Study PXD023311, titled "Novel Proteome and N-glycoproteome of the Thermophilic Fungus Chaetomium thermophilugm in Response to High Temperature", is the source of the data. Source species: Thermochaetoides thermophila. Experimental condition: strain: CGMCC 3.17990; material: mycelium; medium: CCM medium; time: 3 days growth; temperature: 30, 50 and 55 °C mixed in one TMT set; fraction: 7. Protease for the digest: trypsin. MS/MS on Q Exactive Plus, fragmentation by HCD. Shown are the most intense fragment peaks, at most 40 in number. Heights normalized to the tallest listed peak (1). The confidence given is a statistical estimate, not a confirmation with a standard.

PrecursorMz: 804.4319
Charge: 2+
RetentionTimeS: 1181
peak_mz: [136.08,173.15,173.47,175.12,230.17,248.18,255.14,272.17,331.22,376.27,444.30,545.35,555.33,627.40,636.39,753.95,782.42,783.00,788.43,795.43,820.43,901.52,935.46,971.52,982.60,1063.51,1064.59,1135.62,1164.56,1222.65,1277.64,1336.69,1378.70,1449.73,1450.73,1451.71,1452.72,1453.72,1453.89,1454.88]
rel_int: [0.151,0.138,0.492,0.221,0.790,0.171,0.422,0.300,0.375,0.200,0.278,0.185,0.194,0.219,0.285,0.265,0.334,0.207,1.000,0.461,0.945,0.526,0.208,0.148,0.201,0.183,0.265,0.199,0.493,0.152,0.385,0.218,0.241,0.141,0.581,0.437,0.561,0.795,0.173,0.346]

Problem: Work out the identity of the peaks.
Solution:
| m/z | ion |
|---|---|
| 136.08 | imm. Y |
| 175.12 | y1 |
| 230.17 | whole tag |
| 255.14 | y2-NH3 |
| 272.17 | y2 |
| 331.22 | b1 |
| 444.30 | b2 |
| 545.35 | b3 |
| 788.43 | b5 |
| 795.43 | precursor-H2O²⁺ |
| 820.43 | y7 |
| 901.52 | b6 |
| 935.46 | y8 |
| 1063.51 | y9 |
| 1135.62 | b8 |
| 1164.56 | y10 |
| 1222.65 | b9 |
| 1277.64 | y11 |
| 1336.69 | b10 |

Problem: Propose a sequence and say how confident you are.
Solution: [TMT6plex]-TLTQDLYASNPR, probability 0.99